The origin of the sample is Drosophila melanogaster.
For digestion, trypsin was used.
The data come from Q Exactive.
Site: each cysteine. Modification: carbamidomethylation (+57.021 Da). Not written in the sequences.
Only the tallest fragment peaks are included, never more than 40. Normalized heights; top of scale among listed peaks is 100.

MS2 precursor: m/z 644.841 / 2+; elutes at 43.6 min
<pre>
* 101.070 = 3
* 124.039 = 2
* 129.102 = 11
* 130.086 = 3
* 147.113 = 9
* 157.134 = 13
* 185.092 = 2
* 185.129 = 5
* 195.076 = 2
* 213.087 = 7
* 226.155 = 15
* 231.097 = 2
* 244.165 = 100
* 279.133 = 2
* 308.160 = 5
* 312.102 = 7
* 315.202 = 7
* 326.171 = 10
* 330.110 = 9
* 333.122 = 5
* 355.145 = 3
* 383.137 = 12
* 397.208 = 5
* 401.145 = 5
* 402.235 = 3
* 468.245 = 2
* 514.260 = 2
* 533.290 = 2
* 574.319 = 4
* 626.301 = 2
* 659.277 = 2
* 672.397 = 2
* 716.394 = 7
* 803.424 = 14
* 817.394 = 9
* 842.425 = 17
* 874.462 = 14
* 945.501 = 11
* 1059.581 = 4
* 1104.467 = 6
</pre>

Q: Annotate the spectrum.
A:
ion	m/z
y8+	803.42
y9+	874.46
y1-H2O+	129.10
y10+	945.50
b3-H2O+	326.17
y1+	147.11
y7+	716.39
b2-H2O+	213.09
b4-H2O+	397.21
y5+	574.32
imm. Q	101.07
y1-NH3+	130.09
b5-H2O+	468.25
b2+	231.10

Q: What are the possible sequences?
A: ETLAASAAAEQVK (0.99)